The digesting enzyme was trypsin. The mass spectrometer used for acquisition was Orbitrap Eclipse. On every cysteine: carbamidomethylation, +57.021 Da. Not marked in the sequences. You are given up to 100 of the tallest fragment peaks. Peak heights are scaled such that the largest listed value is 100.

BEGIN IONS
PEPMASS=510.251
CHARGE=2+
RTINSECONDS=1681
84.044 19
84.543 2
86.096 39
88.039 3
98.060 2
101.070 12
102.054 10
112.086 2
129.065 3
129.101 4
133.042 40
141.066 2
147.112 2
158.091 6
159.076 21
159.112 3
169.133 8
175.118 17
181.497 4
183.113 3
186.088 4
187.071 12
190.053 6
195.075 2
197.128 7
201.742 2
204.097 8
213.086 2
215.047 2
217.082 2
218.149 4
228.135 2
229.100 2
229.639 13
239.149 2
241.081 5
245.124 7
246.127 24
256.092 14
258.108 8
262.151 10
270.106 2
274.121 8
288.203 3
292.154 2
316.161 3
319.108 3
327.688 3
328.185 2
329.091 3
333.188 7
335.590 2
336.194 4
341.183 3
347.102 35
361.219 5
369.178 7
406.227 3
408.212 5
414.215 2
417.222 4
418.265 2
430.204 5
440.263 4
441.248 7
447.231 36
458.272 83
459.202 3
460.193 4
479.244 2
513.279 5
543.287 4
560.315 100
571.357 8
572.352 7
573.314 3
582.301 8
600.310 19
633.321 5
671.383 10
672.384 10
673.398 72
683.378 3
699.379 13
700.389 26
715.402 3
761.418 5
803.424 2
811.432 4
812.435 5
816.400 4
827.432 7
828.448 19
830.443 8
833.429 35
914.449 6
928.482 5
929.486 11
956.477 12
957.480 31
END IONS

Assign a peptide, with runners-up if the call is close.
#1 DACIINASR - 99%

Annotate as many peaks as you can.
175.12 y1, 262.15 y2, 333.19 y3, 447.23 y4, 560.32 y5, 673.40 y6, 833.43 y7, 417.22 y7²⁺, 187.07 b2, 347.10 b3, 158.09 y1-NH3, 245.12 y2-NH3, 316.16 y3-NH3, 430.20 y4-NH3, 543.29 y5-NH3, 816.40 y7-NH3, 408.21 y7-H2O²⁺, 329.09 b3-H2O, 88.04 a1, 159.08 a2, 319.11 a3, 186.09 int. NA, 228.14 int. IN, 246.13 int. CI-CO, 274.12 int. CI, 86.10 immonium L/I, 112.09 immonium R-NH3, 133.04 immonium C(cam)

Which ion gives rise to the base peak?
The identity of the m/z 560.315 peak is y5: the last 5 residues (INASR), charge 1+.